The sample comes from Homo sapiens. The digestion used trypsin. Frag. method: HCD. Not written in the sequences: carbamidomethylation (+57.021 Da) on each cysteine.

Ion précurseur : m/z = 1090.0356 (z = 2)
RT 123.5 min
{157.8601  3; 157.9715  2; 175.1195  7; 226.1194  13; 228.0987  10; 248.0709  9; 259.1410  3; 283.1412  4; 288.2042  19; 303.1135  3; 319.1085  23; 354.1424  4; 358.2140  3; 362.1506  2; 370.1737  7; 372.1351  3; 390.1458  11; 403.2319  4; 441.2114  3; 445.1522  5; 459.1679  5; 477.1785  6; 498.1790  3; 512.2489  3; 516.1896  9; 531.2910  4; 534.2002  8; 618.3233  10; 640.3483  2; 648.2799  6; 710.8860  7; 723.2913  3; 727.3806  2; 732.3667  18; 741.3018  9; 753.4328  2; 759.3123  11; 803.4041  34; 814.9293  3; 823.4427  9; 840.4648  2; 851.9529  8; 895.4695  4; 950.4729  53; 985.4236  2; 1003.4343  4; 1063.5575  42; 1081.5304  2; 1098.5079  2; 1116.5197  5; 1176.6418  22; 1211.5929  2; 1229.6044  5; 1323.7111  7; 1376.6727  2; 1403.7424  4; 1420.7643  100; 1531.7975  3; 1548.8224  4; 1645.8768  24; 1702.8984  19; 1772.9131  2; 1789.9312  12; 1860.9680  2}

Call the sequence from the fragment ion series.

The precursor ion (m/z 1090.0356, charge 2+) has a neutral mass of 2178.057 Da.

The y-ion series, read from the C-terminus, with a start of 19.018 (water plus a proton):
y1 175.1195: +156.1017 = R
y2 288.2042: +113.0847 = L/I
y3 403.2319: +115.0277 = D
y4 531.2910: +128.0591 = Q
y5 618.3233: +87.0323 = S
y6 732.3667: +114.0434 = N
y7 803.4041: +71.0374 = A
y8 950.4729: +147.0688 = F
y9 1063.5575: +113.0846 = L/I
y10 1176.6418: +113.0843 = L/I
y11 1323.7111: +147.0693 = F
y12 1420.7643: +97.0532 = P
y13 1548.8224: +128.0581 = Q
y14 1645.8768: +97.0544 = P
y15 1702.8984: +57.0216 = G
y16 1789.9312: +87.0328 = S
y17 1860.9680: +71.0368 = A
End of the y ladder to MH+: 318.10 = a stretch that the mass alone does not identify

For the b series, read from the N-terminus and start from a proton (1.007):
b2 248.0709: +247.0636 = a gap that could be C(+57.02) + S
b3 319.1085: +71.0376 = A
b4 390.1458: +71.0373 = A
b5 477.1785: +87.0327 = S
b6 534.2002: +57.0217 = G
b8 759.3123: +225.1121 = a gap that could be P + Q
b10 1003.4343: +244.1220 = a gap that could be F + P, or L/I + M
b11 1116.5197: +113.0854 = L/I
b12 1229.6044: +113.0847 = L/I
b13 1376.6727: +147.0683 = F

Putting the steps together: [gap 247.0636]AASGPQPFLLFANSQDLR. This is not a full sequence. Mass does not tell L from I, so L stands for either.

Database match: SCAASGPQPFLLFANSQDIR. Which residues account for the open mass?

247.0636 = SC(+57.02) (calculated 247.063)
Total: 2178.053 Da calculated, 2178.057 Da from the precursor.

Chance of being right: 99%
Assigned peaks: y1 = 175.1195; y2 = 288.2042; y3 = 403.2319; y4 = 531.2910; y5 = 618.3233; y6 = 732.3667; y7 = 803.4041; y8 = 950.4729; y9 = 1063.5575; y10 = 1176.6418; y11 = 1323.7111; y12 = 1420.7643; y12(2+) = 710.8860; y13 = 1548.8224; y14 = 1645.8768; y14(2+) = 823.4427; y15 = 1702.8984; y15(2+) = 851.9529; y16 = 1789.9312; y16(2+) = 895.4695; y17 = 1860.9680; b2 = 248.0709; b3 = 319.1085; b4 = 390.1458; b5 = 477.1785; b6 = 534.2002; b8 = 759.3123; b10 = 1003.4343; b11 = 1116.5197; b12 = 1229.6044; b13 = 1376.6727; y12-17 = 1403.7424; y13-17 = 1531.7975; y14-17(2+) = 814.9293; y16-17 = 1772.9131; b4-18 = 372.1351; b5-18 = 459.1679; b6-18 = 516.1896; b8-18 = 741.3018; b10-18 = 985.4236; b11-18 = 1098.5079; b12-18 = 1211.5929; a4 = 362.1506; precursor-17(2+) = 1081.5304; int. PQ = 226.1194; int. GPQ = 283.1412; int. CAA = 303.1135; int. PFL = 358.2140; int. SGPQ = 370.1737